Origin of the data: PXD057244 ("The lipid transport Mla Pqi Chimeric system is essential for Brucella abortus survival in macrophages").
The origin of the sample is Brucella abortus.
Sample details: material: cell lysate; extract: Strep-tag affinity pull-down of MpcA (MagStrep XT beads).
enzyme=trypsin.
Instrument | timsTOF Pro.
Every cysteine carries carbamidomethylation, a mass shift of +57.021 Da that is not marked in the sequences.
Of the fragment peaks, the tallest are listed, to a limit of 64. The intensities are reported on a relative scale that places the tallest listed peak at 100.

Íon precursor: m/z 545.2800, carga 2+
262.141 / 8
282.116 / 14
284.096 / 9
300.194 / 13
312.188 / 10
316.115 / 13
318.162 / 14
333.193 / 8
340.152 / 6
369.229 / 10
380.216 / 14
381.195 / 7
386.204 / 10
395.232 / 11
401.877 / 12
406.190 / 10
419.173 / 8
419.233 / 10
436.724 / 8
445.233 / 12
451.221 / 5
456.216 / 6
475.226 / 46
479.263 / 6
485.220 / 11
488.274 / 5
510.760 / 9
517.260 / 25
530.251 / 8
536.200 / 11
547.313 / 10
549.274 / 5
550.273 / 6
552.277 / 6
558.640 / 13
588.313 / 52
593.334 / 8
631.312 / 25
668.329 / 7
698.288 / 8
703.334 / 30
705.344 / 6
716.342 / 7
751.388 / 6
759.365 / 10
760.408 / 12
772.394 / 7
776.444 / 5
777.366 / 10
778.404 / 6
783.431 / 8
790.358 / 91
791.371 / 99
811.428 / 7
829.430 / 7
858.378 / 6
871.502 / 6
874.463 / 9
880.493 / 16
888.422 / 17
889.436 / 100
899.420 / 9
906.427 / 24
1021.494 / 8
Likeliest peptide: SLVSDLGNER 99%
Modified residues: none
Monoisotopic mass: 1088.5462 Da
Precursor mass error: -0.7 ppm
Matched intensity: 34%
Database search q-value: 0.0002
Protein match: Kinesin (BruAb1_1029, Q57DA5)
Taxon: Brucella abortus
Residues whose order the peaks leave open: S1-L2, G7-R10
Assignments: {"300.194": "b3", "475.226": "y4", "588.313": "y5", "703.334": "y6", "790.358": "y7", "889.436": "y8"}